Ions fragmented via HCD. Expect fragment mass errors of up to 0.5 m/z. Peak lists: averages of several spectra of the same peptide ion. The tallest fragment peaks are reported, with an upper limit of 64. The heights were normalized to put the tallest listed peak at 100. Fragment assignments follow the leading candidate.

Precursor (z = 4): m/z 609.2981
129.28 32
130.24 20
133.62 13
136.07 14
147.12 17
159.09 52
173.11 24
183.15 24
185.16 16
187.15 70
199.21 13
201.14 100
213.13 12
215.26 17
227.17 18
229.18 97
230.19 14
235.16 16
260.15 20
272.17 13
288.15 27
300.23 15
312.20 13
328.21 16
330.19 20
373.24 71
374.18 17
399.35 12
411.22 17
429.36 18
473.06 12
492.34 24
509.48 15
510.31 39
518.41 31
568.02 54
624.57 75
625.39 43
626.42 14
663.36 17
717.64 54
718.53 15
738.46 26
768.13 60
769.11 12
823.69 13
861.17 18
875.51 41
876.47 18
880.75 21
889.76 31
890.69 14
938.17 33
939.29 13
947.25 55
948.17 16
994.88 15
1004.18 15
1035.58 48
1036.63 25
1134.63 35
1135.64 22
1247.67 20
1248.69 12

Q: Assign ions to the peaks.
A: y1 at 147.12; immonium W at 159.09; y3++ at 187.15; a2 at 201.14; b2 at 229.18; a3 at 300.23; b3 at 328.21; y3 at 373.24; y3 isotope at 374.18; b4 at 429.36; y4-H2O or b10-H2O++ at 492.34; y4 at 510.31; y8++ at 518.41; y9++ at 568.02; y10++ at 624.57; y5 at 625.39; y5 isotope at 626.42; y11++ at 717.64; y6 at 738.46; y12++ at 768.13; y14++ at 861.17; y7 at 875.51; y7 isotope at 876.47; y15++ at 889.76; y16++ at 947.25; y8 at 1035.58; y8 isotope at 1036.63; y9 at 1134.63; y9 isotope at 1135.64; y10 at 1247.67; y10 isotope at 1248.69

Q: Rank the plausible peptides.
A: VEVTLDGGETWLVC[+57.0215]HLDHPEK
Posterior probability: 0.99

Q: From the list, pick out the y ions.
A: y1, y3, y4, y5, y6, y7, y8, y9, y10, y11, y12, y14, y15 and y16.

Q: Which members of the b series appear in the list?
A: b2, b3 and b4.

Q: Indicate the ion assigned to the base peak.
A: The signal at m/z 201.14 is annotated a2: the first 2 residues (VE), charge 1+, minus CO.

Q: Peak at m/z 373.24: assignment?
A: For m/z 373.24, the assignment is y3: the last 3 residues (PEK), charge 1+.